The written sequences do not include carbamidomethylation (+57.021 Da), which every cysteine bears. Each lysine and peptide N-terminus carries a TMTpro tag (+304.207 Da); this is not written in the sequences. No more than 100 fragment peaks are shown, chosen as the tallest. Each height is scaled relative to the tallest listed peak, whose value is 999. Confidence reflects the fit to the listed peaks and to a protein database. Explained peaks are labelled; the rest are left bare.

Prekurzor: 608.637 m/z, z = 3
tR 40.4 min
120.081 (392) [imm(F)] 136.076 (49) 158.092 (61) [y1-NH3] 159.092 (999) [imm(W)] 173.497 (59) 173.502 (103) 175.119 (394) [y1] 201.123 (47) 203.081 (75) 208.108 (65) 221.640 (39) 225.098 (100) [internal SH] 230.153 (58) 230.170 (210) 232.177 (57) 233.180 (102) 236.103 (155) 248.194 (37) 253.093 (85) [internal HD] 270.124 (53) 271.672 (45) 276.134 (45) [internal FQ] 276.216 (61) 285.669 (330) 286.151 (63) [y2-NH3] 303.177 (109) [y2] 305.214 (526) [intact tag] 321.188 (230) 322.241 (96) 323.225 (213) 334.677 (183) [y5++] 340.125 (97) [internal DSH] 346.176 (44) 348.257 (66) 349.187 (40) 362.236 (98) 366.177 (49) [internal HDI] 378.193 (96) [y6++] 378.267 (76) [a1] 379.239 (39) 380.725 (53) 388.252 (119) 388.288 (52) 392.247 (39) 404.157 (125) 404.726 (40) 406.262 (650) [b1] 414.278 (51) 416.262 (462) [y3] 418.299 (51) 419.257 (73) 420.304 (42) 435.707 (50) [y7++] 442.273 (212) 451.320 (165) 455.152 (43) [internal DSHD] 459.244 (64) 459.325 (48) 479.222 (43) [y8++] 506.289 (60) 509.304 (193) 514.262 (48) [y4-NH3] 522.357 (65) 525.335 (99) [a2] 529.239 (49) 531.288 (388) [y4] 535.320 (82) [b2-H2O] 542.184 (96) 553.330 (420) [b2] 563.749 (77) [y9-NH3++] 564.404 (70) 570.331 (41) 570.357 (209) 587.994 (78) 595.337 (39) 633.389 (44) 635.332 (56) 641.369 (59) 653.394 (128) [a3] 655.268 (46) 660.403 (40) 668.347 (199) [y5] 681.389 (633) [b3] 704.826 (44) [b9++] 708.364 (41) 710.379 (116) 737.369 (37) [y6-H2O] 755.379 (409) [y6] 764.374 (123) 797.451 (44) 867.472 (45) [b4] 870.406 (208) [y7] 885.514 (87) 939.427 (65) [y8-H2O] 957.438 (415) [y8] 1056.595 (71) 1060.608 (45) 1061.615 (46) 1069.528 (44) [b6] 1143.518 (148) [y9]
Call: TFQWSDSHDIQR
Probability correct: 99%
Formula: C74[13C]7H119N21[15N]2O25
Monoisotopic mass: 1822.8923 Da
Backbone bonds with an ion: 11 of 11
Precursor neutral mass: 1822.889 Da
Residues whose order the peaks leave open: none

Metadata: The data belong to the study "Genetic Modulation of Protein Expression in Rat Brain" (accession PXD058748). Biological source: Rattus norvegicus. Sample conditions: material: whole brain. Digestion of the proteins employed trypsin. The measurements used Orbitrap Fusion as the mass spectrometer and HCD for fragmentation.